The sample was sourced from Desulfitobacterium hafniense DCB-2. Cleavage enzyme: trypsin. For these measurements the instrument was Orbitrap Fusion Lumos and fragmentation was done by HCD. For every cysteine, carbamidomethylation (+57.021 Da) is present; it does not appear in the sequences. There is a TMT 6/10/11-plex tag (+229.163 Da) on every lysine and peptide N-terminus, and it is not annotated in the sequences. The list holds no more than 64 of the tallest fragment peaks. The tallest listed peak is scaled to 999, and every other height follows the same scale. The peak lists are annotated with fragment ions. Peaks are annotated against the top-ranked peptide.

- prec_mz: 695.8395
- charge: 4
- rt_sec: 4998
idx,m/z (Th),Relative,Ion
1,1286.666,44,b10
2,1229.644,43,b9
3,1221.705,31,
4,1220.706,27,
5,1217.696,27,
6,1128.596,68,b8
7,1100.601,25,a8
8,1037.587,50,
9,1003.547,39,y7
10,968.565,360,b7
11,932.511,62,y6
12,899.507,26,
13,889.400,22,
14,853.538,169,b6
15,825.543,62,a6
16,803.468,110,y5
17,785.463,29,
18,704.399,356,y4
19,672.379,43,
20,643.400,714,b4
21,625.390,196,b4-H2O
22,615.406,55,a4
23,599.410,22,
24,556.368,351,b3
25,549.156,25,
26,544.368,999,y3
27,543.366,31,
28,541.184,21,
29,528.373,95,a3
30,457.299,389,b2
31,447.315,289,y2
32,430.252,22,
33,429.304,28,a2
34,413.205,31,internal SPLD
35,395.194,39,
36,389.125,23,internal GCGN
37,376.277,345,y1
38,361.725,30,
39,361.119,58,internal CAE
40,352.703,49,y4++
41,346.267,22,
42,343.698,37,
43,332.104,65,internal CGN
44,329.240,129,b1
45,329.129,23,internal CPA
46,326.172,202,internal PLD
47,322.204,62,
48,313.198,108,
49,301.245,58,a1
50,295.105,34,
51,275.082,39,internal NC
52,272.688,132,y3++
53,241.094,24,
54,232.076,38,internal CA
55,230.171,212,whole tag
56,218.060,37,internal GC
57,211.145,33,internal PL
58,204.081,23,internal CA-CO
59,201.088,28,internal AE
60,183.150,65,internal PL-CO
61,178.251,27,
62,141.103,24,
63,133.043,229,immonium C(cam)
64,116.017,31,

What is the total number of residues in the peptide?
It has 21 residues.

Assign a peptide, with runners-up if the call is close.
VQVSPLDCTGCGNCAEVCPAK 99%

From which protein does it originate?
Pyruvate:ferredoxin oxidoreductase (Dhaf_0054, B8FY18), residues 740 to 760.

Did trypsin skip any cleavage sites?
There are none.

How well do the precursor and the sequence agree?
Calculation gives m/z 695.8365, hence an error of +4.4 ppm.